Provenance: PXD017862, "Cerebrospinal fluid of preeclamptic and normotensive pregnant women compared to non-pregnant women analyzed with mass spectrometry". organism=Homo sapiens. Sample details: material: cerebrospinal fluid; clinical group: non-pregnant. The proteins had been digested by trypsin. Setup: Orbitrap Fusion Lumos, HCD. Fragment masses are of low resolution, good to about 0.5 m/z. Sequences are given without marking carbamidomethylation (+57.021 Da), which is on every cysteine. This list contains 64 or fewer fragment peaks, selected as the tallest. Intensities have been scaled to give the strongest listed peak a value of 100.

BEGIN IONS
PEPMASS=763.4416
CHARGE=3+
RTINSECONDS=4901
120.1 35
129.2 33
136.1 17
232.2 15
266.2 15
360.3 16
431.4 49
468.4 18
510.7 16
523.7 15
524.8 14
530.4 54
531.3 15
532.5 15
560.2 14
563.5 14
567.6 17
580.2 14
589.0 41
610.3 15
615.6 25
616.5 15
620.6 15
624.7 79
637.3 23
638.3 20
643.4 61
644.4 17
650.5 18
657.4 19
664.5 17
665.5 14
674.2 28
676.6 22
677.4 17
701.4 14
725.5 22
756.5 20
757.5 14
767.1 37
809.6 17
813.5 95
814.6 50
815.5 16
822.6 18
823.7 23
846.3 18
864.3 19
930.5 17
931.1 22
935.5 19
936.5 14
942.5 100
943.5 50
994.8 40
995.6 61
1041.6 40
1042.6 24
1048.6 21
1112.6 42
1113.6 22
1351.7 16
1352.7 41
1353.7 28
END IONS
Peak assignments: 232.2 y2 | 360.3 y3 | 431.4 y4 | 468.4 b9++ | 530.4 y5 | 531.3 y5 iso1 | 589.0 b11++ | 615.6 b12-H2O++ | 624.7 b12++ | 643.4 y6 | 644.4 y6 iso1 | 664.5 b6 | 674.2 b13++ | 756.5 y7 | 767.1 b15++ | 813.5 y8 | 814.6 y8 iso1 | 823.7 b16++ | 935.5 b9 | 936.5 b9 iso1 | 942.5 y9 | 943.5 y9 iso1 | 994.8 y19++ | 1041.6 y10 | 1042.6 y10 iso1 | 1048.6 b10 or b21-H2O++ | 1112.6 y11 | 1113.6 y11 iso1
Likeliest peptide: LDAHKVLSALQAVQ[Deamidated]GLLVAQGR, high
Modified residues: deamidation on Q14
Theoretical neutral mass: 2287.3012 Da
Precursor neutral mass: 2287.303 Da